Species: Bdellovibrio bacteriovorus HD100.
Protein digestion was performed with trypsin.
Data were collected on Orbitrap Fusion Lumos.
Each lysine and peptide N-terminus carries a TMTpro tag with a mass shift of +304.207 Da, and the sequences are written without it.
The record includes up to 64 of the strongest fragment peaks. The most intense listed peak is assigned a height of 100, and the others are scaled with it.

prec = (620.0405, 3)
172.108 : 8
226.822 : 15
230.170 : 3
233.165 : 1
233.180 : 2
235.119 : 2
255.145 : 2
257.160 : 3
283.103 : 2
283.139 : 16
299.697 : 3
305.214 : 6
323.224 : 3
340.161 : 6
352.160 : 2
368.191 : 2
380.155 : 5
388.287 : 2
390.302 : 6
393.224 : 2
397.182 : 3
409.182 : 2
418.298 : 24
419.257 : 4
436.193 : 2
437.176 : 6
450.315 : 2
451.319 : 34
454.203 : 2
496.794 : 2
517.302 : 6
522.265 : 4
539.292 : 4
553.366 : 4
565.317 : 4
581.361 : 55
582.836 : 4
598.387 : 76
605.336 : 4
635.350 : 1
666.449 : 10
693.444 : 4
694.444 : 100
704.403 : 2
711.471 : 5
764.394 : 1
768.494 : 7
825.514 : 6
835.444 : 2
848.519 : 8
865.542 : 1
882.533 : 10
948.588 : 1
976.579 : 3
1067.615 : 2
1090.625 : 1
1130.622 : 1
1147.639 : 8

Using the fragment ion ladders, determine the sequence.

The precursor's neutral mass is 1857.100 Da, given m/z 620.0405 and charge 3+.

Here is the y series, read from the C-terminus and starting from water plus a proton (19.018):
y1 451.319: +432.301 = K(+304.21)
y2 598.387: +147.068 = F
y3 711.471: +113.084 = L/I
y4 768.494: +57.023 = G
y5 825.514: +57.020 = G
y6 882.533: +57.019 = G
y8 1067.615: +185.082 = perhaps A + N, or G + Q (order unknown)
Difference between MH+ and the last y ion: 790.49 = a gap that this step does not resolve

b-ion ladder, read starting at the N-terminus, from a single proton (1.007):
b1 418.298: +417.291 = L/I with the terminal +304.21
b2 581.361: +163.063 = Y
b3 694.444: +113.083 = L/I
b5 848.519: +154.075 = perhaps G + P (order unknown)
b6 976.579: +128.060 = Q
b? 1090.625: +114.046 = a mass that would fit N, or G + G
b? 1147.639: +57.014 = G
Delta mass, final b ion to full peptide (MH+ minus water): 692.46 = a gap that this step does not resolve

Across the two ladders, b 694.444 to the complement of y 1067.615: 97.06 = P
Across the two ladders, b 848.519 to the complement of y 1067.615: 57.02 = G

Assigned peptide IYLPGQGGGIFK, theoretical mass 1857.101 Da. The ladders do not distinguish L from I.

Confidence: confident, 99%
Ions assigned:
mz,ion
694.444,b3
598.387,y2
581.361,b2
451.319,y1
418.298,b1
283.139,int. PGQ
882.533,y6
666.449,a3
848.519,b5
1147.639,b9
768.494,y4
390.302,a1
340.161,int. PGQG
825.514,y5
305.214,tag ion
711.471,y3
553.366,a2
582.836,y9 2+
976.579,b6
299.697,y2 2+
397.182,int. PGQGG
454.203,int. PGQGGG
1067.615,y8
1090.625,b8
948.588,a6
1130.622,b9-NH3